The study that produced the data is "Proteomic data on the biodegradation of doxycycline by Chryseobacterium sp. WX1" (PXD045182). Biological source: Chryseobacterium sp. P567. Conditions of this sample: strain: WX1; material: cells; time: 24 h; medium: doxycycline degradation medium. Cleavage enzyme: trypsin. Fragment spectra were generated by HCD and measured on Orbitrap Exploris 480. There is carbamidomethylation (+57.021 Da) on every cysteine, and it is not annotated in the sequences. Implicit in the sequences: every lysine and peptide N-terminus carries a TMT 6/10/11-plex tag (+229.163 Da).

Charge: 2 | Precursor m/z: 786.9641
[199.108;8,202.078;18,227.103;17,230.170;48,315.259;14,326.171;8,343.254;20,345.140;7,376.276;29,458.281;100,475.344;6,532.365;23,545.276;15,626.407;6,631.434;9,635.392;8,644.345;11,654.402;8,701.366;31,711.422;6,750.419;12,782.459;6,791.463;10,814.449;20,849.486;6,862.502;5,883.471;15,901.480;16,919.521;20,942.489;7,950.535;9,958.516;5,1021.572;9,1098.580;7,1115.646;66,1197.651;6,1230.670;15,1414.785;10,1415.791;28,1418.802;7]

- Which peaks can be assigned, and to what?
  cleaved tag: 230.170
a1: 315.259
b1: 343.254
y1: 376.276
b2: 458.281
y2: 475.344
y3: 532.365
a4: 626.407
y4: 631.434
b4: 654.402
b5: 711.422
b6: 782.459
y5: 791.463
y6: 862.502
y7: 919.521
b7: 942.489
b9: 1098.580
y9: 1115.646
b10: 1197.651
y10: 1230.670

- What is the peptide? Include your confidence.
  IDPVGACVGVK
P(correct): 0.99
Also possible: none in contention

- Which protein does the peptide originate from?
  Transcription termination/antitermination protein NusA (nusA, A0A1Z3W725, Chryseobacterium indologenes), residues 248 to 258; number of other genes with the same peptide: 1.